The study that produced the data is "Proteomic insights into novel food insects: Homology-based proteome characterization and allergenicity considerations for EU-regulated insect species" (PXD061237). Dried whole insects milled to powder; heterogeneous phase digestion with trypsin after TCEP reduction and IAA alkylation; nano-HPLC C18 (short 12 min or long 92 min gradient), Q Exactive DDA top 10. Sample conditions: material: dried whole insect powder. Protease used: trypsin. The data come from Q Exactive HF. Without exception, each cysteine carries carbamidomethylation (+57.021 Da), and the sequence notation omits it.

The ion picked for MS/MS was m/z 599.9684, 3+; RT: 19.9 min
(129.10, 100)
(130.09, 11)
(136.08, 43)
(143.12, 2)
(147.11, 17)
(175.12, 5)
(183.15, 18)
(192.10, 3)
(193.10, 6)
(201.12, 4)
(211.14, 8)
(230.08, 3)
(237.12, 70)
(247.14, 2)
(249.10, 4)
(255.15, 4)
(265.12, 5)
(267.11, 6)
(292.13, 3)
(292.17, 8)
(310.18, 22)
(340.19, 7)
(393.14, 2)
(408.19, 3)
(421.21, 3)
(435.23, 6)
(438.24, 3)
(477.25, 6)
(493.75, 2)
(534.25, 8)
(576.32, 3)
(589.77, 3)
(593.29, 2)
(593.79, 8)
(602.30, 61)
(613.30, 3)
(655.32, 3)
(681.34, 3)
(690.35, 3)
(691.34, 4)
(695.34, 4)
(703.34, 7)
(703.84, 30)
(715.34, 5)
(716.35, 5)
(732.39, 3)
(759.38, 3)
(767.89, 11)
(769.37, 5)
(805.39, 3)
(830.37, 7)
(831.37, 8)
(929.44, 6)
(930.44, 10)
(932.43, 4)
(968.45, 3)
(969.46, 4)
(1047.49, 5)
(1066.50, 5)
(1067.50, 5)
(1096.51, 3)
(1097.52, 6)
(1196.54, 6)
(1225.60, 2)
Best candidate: TYKPIEHVDNYQYK
Match probability: 99%
Elemental formula: C83H120N20O25
Precursor mass error: +5.6 ppm
Intensity explained: 57%
Cleavages seen: 9 of 13
From protein: Hexamerin-like protein 2 (E0WBM7)
Neutral mass: 1796.883 Da
Order taken from the database: T1-Y2, P4-E6, N10-Y11
Matched peaks:
y(1)-18	129.10
y(1)-17	130.09
immonium Y	136.08
y(1)	147.11
a(2)	237.12
b(2)	265.12
y(2)-18	292.17
y(2)	310.18
internal-PIE	340.19
internal-DNY	393.14
y(3)-17	421.21
b(7)(2+)	435.23
y(3)	438.24
internal-PIEH	477.25
internal-PIEHV	576.32
internal-PIEHVD	691.34
y(11)(2+)	703.34
y(5)	715.34
b(6)	732.39
y(6)	830.37
y(6) iso1	831.37
y(7)	929.44
y(8)	1066.50
y(8) iso1	1067.50